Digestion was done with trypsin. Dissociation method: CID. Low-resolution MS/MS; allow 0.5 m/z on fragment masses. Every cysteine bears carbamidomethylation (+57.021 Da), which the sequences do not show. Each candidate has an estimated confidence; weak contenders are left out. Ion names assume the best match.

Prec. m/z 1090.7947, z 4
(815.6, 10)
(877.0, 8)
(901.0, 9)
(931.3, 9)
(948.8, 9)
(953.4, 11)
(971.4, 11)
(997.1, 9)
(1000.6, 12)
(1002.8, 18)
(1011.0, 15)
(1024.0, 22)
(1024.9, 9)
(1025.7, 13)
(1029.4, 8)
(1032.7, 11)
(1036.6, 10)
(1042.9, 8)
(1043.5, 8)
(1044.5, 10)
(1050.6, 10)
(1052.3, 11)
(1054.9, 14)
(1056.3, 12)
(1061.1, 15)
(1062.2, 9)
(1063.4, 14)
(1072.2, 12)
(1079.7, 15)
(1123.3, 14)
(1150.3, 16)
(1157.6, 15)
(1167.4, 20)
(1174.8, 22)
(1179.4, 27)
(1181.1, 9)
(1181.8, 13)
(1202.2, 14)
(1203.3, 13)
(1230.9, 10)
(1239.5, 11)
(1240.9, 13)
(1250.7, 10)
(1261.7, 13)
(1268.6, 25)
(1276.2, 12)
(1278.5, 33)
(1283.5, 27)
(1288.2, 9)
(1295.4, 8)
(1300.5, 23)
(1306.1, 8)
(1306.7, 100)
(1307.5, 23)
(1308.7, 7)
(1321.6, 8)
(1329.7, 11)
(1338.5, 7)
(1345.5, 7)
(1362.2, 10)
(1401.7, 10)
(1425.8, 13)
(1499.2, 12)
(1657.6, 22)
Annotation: {"1174.8": "y22 2+", "1239.5": "y23 2+ +E", "1345.5": "y25 2+ +VL", "1306.7": "y36 3+", "1329.7": "y12-H2O"}
Sequence: [+42.0106]-TTQAPMFTQPLQSVVVLEGSTATFEAHVSGSPVPEVSWFR
How sure: 0.85
PTMs: acetylation on the N-terminus | Chemical formula: C197H299N49O61S | Explained intensity: 16% | Cleavages seen: 4 of 39